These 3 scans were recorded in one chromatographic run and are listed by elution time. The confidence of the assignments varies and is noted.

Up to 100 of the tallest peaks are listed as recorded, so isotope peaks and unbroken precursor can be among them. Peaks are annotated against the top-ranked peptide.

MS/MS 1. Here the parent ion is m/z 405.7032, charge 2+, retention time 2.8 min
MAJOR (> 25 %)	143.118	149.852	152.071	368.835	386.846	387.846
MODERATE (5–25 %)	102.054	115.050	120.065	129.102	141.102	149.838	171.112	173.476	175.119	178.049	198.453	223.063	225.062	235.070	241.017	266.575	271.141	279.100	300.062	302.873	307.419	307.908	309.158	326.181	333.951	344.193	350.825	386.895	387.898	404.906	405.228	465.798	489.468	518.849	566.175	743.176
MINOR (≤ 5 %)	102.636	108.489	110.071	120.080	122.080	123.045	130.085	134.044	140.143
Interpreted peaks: none made
Assignment: none found

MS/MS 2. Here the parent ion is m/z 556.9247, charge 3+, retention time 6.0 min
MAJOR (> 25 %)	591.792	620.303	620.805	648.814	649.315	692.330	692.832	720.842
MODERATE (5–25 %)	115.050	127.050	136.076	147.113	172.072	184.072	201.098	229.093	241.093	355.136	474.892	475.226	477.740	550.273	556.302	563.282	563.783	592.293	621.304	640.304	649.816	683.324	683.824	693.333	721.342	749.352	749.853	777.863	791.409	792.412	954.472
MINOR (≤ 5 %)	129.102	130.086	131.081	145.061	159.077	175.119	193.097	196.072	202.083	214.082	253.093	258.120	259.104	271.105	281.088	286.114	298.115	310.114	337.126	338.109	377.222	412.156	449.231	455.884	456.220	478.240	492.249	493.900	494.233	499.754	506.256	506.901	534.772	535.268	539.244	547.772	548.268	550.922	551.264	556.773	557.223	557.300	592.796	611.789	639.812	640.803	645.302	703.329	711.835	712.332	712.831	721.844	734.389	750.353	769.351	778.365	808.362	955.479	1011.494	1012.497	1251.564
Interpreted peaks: none made
Assignment: unassigned

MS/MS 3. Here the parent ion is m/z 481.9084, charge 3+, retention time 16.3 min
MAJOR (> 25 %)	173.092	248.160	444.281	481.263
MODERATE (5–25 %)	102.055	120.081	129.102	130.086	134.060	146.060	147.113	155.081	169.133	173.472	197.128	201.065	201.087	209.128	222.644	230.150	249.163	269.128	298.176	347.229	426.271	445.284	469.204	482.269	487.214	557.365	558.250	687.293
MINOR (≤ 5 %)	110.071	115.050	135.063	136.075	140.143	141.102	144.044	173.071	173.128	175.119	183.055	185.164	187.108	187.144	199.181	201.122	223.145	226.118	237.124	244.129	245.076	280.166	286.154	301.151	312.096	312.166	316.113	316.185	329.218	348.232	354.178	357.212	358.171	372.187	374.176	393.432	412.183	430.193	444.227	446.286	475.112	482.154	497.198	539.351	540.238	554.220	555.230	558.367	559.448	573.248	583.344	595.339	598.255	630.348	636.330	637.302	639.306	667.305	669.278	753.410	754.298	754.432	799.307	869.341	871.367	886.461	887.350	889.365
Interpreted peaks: none made
Assignment: unknown

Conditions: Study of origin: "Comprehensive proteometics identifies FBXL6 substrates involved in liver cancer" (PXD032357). Species: Mus musculus. The study asks how FBXL6 overexpression in hepatocytes drives hepatocellular carcinoma by profiling ubiquitinated proteins. Liver tissues were compared: normal liver, tumour-adjacent tissue and HCC tumours from Fbxl6 LSL;Alb-Cre and Alb-Cre mice, with two replicates per tissue group. Conditions of this sample: material: liver tissue; health: normal tissue. The digesting enzyme was trypsin. Recorded with HCD fragmentation (instrument: Orbitrap Fusion).